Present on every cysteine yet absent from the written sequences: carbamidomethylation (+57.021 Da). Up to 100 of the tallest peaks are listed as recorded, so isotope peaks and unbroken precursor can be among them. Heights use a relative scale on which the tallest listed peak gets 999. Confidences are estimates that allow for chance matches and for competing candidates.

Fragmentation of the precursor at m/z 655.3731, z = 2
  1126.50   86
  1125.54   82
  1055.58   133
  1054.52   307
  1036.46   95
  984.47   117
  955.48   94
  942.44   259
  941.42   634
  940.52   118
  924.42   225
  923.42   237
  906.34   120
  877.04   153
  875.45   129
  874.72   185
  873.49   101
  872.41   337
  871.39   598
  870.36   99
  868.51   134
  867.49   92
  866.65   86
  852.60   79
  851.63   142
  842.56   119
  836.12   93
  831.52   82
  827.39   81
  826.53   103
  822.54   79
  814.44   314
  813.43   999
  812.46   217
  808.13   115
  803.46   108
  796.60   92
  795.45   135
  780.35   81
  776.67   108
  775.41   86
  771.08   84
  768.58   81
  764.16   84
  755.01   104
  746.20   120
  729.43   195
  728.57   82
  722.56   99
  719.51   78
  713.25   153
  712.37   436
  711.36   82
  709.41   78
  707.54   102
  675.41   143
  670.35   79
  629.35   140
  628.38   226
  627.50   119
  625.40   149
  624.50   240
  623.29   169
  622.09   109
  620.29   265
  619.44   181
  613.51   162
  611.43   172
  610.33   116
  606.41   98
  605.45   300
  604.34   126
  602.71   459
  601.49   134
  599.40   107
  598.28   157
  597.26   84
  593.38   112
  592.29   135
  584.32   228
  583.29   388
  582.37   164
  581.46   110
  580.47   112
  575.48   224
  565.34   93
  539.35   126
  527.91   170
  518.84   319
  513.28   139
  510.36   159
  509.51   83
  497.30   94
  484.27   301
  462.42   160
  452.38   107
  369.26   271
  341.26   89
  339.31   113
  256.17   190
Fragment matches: y4 = 484.27, y5 = 583.29, y6 = 712.37, y7 = 813.43, y8 = 941.42, y9 = 1054.52, y9++ = 527.91, b3 = 256.17, b5 = 497.30, b6 = 598.28, b8 = 826.53, b11 = 1125.54, y5-H2O = 565.34, y7-H2O = 795.45, b7-H2O = 709.41, a4 = 341.26, y3 or b4 = 369.26, y6 isotope = 713.25, y7 isotope = 814.44, y8 isotope = 942.44, y9 isotope = 1055.58
Proposed sequence: AAILQTEVDALR[+10.0083] (99%)
Modified residues: a heavy SILAC label on R12; Chemical formula: C50[13C]6H98N12[15N]4O19; Calculated monoisotopic mass: 1308.7277 Da; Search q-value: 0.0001; Measured neutral mass: 1308.732 Da; Residues the ladder does not order: A1-I3, D9-L11

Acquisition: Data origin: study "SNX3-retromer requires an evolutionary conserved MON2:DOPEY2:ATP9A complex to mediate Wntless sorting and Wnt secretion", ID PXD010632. Material from Homo sapiens was analysed. Sample conditions: strain: RPE-1; material: cell lysate; extract: GFP nanotrap immunoprecipitation; silac channels: GFP (light), GFP-SNX3 (medium), GFP-SNX12 (heavy). Protease used: trypsin. The spectra come from LTQ Orbitrap Velos, and fragmentation was by CID. Fragment masses are of low resolution, good to about 0.5 m/z.